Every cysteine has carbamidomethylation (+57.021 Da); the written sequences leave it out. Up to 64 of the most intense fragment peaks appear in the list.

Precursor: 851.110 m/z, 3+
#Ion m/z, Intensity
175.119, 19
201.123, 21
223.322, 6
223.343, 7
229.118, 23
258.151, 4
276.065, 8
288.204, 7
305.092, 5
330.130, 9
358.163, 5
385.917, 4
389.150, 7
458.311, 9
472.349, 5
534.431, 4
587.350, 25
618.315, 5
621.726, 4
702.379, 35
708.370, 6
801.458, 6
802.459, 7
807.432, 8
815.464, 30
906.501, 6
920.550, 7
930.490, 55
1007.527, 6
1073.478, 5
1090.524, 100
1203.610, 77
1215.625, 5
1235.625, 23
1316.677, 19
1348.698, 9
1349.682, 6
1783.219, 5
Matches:
1. EVVKHDVVEEAILCDIDEAVIR	confident
Molecular formula: C110H183N29O38S; Calculated monoisotopic mass: 2550.3000 Da; Matched intensity: 87%; Species: Sordaria macrospora; Neutral mass: 2550.308 Da; Residues whose order the peaks leave open: E1-V2, V3-D6, E9-A11, A19-V20
Ion assignments: y1 at 175.119, y2 at 288.204, y4 at 458.311, y5 at 587.350, y6 at 702.379, y7 at 815.464, y8 at 930.490, y9 at 1090.524, y10 at 1203.610, y11 at 1316.677, b2 at 229.118, b6 at 708.370, b7 at 807.432, b8 at 906.501, b11 at 1235.625, b11++ at 618.315, b12 at 1348.698, y9-NH3 at 1073.478, a2 at 201.123, internal-CD at 276.065, internal-EEA at 330.130, internal-VEE at 358.163, internal-LCD at 389.150

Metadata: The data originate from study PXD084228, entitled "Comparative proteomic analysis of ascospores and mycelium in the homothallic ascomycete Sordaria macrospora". The specimen is from Sordaria macrospora. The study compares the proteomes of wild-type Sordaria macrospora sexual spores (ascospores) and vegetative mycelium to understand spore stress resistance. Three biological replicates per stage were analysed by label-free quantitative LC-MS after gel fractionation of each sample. Experimental condition: genotype: wild type; medium: SWG medium. Proteins were proteolysed with trypsin. Precursors were fragmented using HCD; instrument: Q Exactive HF.